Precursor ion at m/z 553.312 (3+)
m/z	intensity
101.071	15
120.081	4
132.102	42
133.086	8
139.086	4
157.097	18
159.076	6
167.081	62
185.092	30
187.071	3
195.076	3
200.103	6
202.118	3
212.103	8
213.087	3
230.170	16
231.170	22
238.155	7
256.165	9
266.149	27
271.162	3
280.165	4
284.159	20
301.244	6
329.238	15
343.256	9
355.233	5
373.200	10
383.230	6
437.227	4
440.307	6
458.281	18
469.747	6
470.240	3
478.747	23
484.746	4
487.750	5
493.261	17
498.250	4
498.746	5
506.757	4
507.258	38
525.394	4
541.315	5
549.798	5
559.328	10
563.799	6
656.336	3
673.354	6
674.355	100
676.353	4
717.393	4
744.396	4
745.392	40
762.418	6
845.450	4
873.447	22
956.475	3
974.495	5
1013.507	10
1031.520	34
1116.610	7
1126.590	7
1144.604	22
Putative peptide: [+229.1629]-VETDAQTGLPSVVL [confident, 99%]
Formula: C70[13C]4H125N16[15N]O25; Theoretical neutral mass: 1656.9137 Da; Matched intensity: 71%; Cleavages seen: 11 of 13; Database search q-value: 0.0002; Precursor neutral mass: 1656.914 Da; Cleavage: one end was not made by the enzyme
Annotation: 101.07 -> Q immonium | 132.10 -> y1 | 157.10 -> internal PS-CO | 159.08 -> internal TG | 167.08 -> internal PS-H2O | 185.09 -> internal PS | 187.07 -> internal DA | 200.10 -> internal AQ | 230.17 -> whole tag | 231.17 -> y2 | 266.15 -> internal PSV-H2O | 284.16 -> internal PSV | 301.24 -> a1 | 329.24 -> b1 | 383.23 -> internal PSVV | 458.28 -> b2 | 541.32 -> b3-H2O | 559.33 -> b3 | 674.36 -> b4 | 717.39 -> a5 | 745.39 -> b5 | 845.45 -> a6 | 873.45 -> b6 | 974.50 -> b7 | 1013.51 -> b8-H2O | 1031.52 -> b8 | 1116.61 -> a9 | 1126.59 -> b9-H2O | 1144.60 -> b9

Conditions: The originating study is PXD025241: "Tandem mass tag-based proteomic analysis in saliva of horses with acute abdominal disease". The sample was taken from Equus caballus. Digestion was done with trypsin. For these measurements the instrument was Q Exactive Plus.